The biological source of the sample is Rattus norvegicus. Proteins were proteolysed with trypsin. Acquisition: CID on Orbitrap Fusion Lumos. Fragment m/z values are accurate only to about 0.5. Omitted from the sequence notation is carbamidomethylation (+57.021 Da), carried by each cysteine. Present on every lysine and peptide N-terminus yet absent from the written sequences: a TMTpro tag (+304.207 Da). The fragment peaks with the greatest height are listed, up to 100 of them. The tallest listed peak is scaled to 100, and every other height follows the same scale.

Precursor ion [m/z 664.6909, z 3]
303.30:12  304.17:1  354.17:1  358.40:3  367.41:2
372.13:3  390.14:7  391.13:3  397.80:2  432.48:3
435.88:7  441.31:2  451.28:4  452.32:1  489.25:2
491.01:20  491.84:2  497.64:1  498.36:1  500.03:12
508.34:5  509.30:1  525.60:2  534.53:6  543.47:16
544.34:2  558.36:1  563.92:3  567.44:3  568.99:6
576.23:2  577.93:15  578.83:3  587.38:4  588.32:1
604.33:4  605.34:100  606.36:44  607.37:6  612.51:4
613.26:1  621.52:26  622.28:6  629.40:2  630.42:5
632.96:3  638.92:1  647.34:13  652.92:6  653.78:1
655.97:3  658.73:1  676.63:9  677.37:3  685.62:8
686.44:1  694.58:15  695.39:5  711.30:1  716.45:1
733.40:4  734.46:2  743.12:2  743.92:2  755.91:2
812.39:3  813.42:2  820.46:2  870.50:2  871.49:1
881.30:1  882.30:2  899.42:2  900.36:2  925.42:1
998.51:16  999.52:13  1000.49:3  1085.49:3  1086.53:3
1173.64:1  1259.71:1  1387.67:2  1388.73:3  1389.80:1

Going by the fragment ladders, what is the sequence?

The precursor has m/z 664.6909 and charge 3+, which gives a neutral mass of 1991.051 Da.

y ladder, starting at 19.018 for water plus a proton, read from the C-terminus:
y1 451.28: +432.26 = K(+304.21)
y2 508.34: +57.06 = G
y3 605.34: +97.00 = P
y4 733.40: +128.06 = Q
Delta (MH+ - last y): 1258.66 = a gap of unknown composition

b-ion ladder, read starting at the N-terminus, from a single proton (1.007):
b(n) 812.39: +811.38 = a gap of unknown composition
b(n) 899.42: +87.03 = S
b(n) 998.51: +99.09 = V
b(n) 1085.49: +86.98 = S
b(n) 1387.67: +302.18 = a gap of unknown composition
From the final b ion to the whole peptide (MH+ minus water): 586.38 = a gap of unknown composition

The complement of y 733.40 lies 174.18 from b 1085.49: maybe S + S

These steps get as far as {811.38}SVS{174.18}QPGK, leaving the gaps open.

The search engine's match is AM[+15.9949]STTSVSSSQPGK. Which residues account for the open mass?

[+304.2071]-AM[+15.9949]STT weighs 811.407, for the gap of 811.38.
SS weighs 174.064, for the gap of 174.18.
Peptide mass: 1991.049 Da (calculated).

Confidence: 0.99
Assigned peaks:
303.30: y3++
367.41: y4++
451.28: y1
452.32: y1 isotope
491.01: b7-H2O++
500.03: b7++
508.34: y2
509.30: y2 isotope
543.47: b8++
577.93: b9-H2O++
605.34: y3
606.36: y3 isotope
621.52: b10-H2O++
630.42: b10++
685.62: b11-H2O++
694.58: b11++
733.40: y4
734.46: y4 isotope
743.12: b12++
812.39: b5
813.42: b5 isotope
899.42: b6
998.51: b7
1085.49: b8
1387.67: b11